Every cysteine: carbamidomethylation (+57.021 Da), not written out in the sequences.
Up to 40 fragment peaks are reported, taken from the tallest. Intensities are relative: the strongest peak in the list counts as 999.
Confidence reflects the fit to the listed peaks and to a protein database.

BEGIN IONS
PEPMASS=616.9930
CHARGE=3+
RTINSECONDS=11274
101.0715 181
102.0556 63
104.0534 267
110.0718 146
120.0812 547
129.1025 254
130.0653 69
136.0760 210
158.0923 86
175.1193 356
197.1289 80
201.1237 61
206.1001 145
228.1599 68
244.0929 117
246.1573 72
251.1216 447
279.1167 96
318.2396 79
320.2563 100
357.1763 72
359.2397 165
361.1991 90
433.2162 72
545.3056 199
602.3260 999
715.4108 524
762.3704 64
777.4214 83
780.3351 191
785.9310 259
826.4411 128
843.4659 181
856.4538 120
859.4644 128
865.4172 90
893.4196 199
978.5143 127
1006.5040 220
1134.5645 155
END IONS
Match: MFTERDLLQLGGELAR
P(correct): 99%
Error: +0.4 ppm; Matched intensity: 78%; Protein match: Rootletin (CROCC, Q5TZA2); Residues: 315-330; Organism: Homo sapiens; Order not fixed by the main ion series: T3-D6, G12-E13
Peak identities:
Imm-Q: 101.0715
Imm-E: 102.0556
Imm-M: 104.0534
Imm-F: 120.0812
y1-NH3: 158.0923
y1: 175.1193
internal-GGE: 244.0929
y2: 246.1573
a2: 251.1216
b2: 279.1167
internal-LGGE: 357.1763
y3: 359.2397
y5: 545.3056
y6: 602.3260
y7: 715.4108
y14-NH3 2+: 777.4214
b6: 780.3351
y14 2+: 785.9310
y8-NH3: 826.4411
y8: 843.4659
y15 2+: 859.4644
b7: 893.4196
a8: 978.5143
b8: 1006.5040
b9: 1134.5645

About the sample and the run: Organism: Homo sapiens. Experimental condition: material: peripheral blood mononuclear cells; treatment: untreated control; extract: nuclear proteins; method: Q Exactive LC-MS/MS. Proteins were cut into peptides with trypsin. Fragmentation = HCD.